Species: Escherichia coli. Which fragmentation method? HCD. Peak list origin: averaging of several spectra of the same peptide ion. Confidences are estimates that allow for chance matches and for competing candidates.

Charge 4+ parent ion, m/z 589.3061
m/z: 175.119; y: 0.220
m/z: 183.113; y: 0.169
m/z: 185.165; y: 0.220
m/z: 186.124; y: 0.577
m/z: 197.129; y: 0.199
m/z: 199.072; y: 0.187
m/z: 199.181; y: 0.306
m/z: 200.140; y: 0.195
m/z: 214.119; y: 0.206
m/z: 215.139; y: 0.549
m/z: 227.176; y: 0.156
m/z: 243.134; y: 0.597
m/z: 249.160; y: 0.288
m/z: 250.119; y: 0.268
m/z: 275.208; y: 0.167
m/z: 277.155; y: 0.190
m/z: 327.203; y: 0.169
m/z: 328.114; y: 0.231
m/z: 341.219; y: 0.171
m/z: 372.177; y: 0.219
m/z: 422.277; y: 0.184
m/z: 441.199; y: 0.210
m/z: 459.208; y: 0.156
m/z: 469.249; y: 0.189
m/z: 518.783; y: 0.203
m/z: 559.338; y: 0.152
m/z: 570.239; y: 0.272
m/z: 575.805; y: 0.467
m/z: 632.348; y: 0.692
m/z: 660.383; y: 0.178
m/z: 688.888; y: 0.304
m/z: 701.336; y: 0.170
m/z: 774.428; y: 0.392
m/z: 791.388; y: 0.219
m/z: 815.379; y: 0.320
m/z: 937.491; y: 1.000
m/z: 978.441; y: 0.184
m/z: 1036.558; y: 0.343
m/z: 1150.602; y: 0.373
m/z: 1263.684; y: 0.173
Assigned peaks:
- int. NV-CO, 186.124
- int. LL-CO, 199.181
- int. NV, 214.119
- a2, 215.139
- int. LL, 227.176
- b2, 243.134
- int. YL-CO, 249.160
- y2, 275.208
- int. YL, 277.155
- int. LNV, 327.203
- int. LLN, 341.219
- b3, 372.177
- y3, 422.277
- b4-H2O, 441.199
- b4, 459.208
- y7++, 469.249
- y8++, 518.783
- y4, 559.338
- b5-H2O, 570.239
- y9++, 575.805
- y10++, 632.348
- y5, 660.383
- y11++, 688.888
- b6, 701.336
- y6, 774.428
- b7, 815.379
- y7, 937.491
- b8, 978.441
- y8, 1036.558
- y9, 1150.602
- y10, 1263.684
Peptide call: IEESEINYLLNVYNTHFKK
Confidence in the match: 0.99
Modified residues: none
Elemental formula: C108H164N26O33
Calculated monoisotopic mass: 2353.1954 Da
Protein's organism: Escherichia coli
Order taken from the database: I1-E2, E5-I6